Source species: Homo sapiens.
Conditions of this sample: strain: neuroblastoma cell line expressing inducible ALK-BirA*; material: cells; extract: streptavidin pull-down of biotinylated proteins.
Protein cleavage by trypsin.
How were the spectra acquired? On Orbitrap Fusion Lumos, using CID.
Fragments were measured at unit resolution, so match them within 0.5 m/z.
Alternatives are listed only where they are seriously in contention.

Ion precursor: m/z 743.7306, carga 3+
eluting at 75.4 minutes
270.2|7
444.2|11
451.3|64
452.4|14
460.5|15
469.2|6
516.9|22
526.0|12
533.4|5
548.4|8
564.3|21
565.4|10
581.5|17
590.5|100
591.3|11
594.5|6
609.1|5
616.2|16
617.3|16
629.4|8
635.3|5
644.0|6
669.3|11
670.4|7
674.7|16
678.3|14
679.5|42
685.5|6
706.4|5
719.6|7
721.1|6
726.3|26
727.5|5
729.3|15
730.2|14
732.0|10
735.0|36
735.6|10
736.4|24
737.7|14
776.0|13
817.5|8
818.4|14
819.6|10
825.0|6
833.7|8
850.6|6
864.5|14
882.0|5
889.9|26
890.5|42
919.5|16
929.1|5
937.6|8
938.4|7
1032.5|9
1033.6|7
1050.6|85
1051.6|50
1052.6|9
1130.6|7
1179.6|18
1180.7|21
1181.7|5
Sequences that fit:
1. [TMTpro]-VEADMSLPSMQGDLK[TMTpro], probability 0.99
Formula: C83[13C]14H163N19[15N]4O31S2 | Error: +1.0 ppm | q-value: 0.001 | Protein match: Protein AHNAK2 (AHNAK2, Q8IVF2) | Organism: Homo sapiens | Residues the ladder does not order: V1-E2, A3-M5, P8-M10
Matched peaks:
y1	451.3
y2	564.3
y3	679.5
y4	736.4
y5	864.5
y8	1179.6
y8²⁺	590.5
b2	533.4
b5	850.6
b6	937.6
b7	1050.6
b7²⁺	526.0
b12²⁺	776.0
b13²⁺	833.7
b14²⁺	889.9
y8-H2O²⁺	581.5
b6-H2O	919.5
b7-H2O²⁺	516.9
y1 13C	452.4
y2 13C	565.4
b7 13C	1051.6